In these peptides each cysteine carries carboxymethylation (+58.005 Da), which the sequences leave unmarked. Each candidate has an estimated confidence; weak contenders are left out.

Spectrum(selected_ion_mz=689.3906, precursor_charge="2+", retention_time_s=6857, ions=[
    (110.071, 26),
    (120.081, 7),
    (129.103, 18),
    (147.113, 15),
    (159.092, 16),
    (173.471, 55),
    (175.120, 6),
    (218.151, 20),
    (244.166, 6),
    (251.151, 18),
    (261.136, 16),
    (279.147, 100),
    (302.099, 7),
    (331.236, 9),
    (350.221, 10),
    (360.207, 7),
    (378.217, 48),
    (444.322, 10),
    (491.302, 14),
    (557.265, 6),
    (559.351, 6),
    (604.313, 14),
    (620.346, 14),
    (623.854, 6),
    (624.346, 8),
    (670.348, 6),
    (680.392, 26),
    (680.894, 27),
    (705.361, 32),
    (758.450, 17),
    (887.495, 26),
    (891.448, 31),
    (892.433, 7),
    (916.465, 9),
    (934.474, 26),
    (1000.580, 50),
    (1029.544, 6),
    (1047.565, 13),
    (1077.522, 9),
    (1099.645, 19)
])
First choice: (fo)-IHVLEAQDLIAK
Confidence: strong, 85%
Modifications: formylation on the N-terminus; Chemical formula: C62H104N16O19; Error: +0.2 ppm; Intensity explained: 72%; Bonds covered: 9 of 11; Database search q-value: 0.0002; Protein match: Extended synaptotagmin-1 (ESYT1, Q9BSJ8); Protein positions: 651-662; Species: Homo sapiens; Order not shown by the fragments: I1-H2, A6-Q7
Peaks accounted for: 110.071 is Imm-H | 129.103 is y1-H2O | 147.113 is y1 | 218.151 is y2 | 251.151 is a2 | 261.136 is b2-H2O | 279.147 is b2 | 331.236 is y3 | 350.221 is a3 | 360.207 is b3-H2O | 378.217 is b3 | 444.322 is y4 | 491.302 is b4 | 559.351 is y5 | 620.346 is b5 | 680.392 is precursor-H2O 2+ | 680.894 is precursor-NH3 2+ | 758.450 is y7 | 887.495 is y8 | 916.465 is b8-H2O | 934.474 is b8 | 1000.580 is y9 | 1029.544 is b9-H2O | 1047.565 is b9 | 1099.645 is y10

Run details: The sample under study is from Homo sapiens. The sample: material: immortalized podocytes, streptavidin pulldown; treatment: BioID bait Cdc42; genotype: wild type. Protein cleavage by trypsin. The mass spectrometer used for acquisition was Orbitrap Fusion.